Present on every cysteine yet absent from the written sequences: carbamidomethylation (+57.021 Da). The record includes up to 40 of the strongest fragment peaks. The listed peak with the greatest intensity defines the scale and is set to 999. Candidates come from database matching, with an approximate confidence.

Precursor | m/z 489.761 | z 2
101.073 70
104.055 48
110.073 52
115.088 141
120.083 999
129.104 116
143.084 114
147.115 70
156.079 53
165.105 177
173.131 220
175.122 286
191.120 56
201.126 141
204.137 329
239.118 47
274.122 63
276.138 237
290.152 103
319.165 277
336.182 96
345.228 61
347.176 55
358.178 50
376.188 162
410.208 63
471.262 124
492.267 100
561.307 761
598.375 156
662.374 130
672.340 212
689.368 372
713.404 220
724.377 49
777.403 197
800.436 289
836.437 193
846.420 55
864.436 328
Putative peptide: AAFQASIDR - very high, 99%
Bond coverage: 5 of 8; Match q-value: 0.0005; Stretches of unproven order: A5-I7
Labelled peaks: 101.07 = Q immonium | 115.09 = a_2+ | 120.08 = F immonium | 143.08 = b_2+ | 175.12 = y_1+ | 276.14 = int. FQ | 290.15 = b_3+ | 336.18 = y_6-H2O++ | 347.18 = int. AFQ | 410.21 = y_7-NH3++ | 561.31 = y_5+ | 672.34 = b_7-NH3+ | 689.37 = b_7+ | 836.44 = y_7+
Likely co-fragmented peptide: ISDGLM[Oxidation]VAR (2+, m/z 489.27): 201.13 = b_2+ | 345.23 = y_3+ | 492.27 = y_4+ | 662.37 = y_6+ | 777.40 = y_7+ | 864.44 = y_8+

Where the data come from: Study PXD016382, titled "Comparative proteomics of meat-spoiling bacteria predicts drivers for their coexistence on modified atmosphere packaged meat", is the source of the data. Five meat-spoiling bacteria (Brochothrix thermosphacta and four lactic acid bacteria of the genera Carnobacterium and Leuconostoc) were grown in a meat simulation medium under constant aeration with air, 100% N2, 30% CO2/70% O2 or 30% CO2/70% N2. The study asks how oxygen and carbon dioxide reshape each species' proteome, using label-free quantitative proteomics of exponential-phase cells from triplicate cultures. Conditions of this sample: material: bacterial cells; medium: meat simulation medium; time: exponential growth phase. The digesting enzyme was trypsin. Setup: Q Exactive HF-X, HCD.